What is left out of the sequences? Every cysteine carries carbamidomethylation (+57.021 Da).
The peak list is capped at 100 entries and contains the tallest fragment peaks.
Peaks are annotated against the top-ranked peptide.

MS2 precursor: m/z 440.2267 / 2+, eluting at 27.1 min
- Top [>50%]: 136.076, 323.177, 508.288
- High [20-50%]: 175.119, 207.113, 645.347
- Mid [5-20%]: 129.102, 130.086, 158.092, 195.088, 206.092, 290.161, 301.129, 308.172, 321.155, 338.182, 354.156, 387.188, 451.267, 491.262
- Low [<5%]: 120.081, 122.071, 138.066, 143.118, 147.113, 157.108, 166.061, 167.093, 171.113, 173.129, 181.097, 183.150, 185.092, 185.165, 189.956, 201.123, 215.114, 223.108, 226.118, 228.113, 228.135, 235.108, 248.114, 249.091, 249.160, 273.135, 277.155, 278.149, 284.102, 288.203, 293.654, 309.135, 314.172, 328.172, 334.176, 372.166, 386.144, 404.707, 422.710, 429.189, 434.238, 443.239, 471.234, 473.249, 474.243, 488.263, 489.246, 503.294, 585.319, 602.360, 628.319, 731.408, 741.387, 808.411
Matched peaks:
- y1+ +R, 175.12
- y2+ +Y, 338.18
- y3+ +L, 451.27
- y4+ +G, 508.29
- y5+ +H, 645.35
- y5++, 323.18
- y6+ +Y, 808.41
- y6++, 404.71
- b2+ +AY, 235.11
- b3+ +H, 372.17
- b4+ +G, 429.19
- y1-H2O+, 157.11
- y1-NH3+, 158.09
- y2-NH3+, 321.16
- y3-NH3+, 434.24
- y4-NH3+, 491.26
- y5-NH3+, 628.32
- b3-H2O+, 354.16
- b4-H2O++, 206.09
- a2+, 207.11
- GL-CO internal, 143.12
- HG-CO internal, 167.09
- GL internal, 171.11
- HG internal, 195.09
- LY-CO internal, 249.16
- YH-CO internal, 273.14
- LY internal, 277.16
- YH internal, 301.13
- HGL internal, 308.17
- GLY internal, 334.18
- YHGL internal, 471.23
- immonium Y, 136.08
Proposed peptide: AYHGLYR
Posterior probability: 99%
Modifications: none
Molecular formula: C41H58N12O10
Calculated mass: 878.4399 Da
Mass error: -1.2 ppm
Matched intensity: 80%
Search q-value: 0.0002
Protein match: Large ribosomal subunit protein uL6 (rplF, Q73PL7)
Protein positions: 64-70
Species: Treponema denticola
Observed mass: 878.439 Da

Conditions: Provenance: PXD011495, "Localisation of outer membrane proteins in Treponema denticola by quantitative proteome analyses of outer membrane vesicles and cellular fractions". Material from Treponema denticola ATCC 35405 was analysed. Recorded for this sample: strain: ATCC 35405. Protein digestion was performed with trypsin. The experiment used Q Exactive as its mass spectrometer.